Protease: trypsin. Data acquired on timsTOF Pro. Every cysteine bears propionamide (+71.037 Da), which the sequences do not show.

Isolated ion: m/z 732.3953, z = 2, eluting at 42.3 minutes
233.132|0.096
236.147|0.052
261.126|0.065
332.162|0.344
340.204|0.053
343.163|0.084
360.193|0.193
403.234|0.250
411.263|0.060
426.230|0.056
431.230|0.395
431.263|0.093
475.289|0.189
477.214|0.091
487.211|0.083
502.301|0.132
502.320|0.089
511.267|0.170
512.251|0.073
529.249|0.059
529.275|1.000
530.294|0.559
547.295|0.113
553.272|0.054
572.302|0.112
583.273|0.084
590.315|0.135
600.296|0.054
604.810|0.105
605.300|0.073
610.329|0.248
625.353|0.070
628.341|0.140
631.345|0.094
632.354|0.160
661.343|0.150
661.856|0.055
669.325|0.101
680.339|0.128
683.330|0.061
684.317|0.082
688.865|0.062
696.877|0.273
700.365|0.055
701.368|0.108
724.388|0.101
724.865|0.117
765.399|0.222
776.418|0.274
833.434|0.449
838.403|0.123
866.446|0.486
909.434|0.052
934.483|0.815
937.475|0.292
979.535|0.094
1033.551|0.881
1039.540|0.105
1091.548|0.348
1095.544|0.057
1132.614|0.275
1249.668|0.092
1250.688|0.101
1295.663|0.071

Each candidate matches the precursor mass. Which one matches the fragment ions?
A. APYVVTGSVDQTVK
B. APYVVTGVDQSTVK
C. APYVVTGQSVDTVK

Choice A, APYVVTGSVDQTVK. The number of matched b and y ions is 13 for A, 11 for B and 11 for C.

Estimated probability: 99%
Peak assignments: 261.126 [int. PY], 332.162 [b3], 343.163 [int. VDQ], 360.193 [int. PYV], 403.234 [a4], 431.230 [b4], 475.289 [y4], 502.301 [a5], 530.294 [b5], 572.302 [y5-H2O], 590.315 [y5], 631.345 [b6], 696.877 [y13++], 776.418 [y7], 833.434 [y8], 934.483 [y9], 1033.551 [y10], 1132.614 [y11], 1295.663 [y12]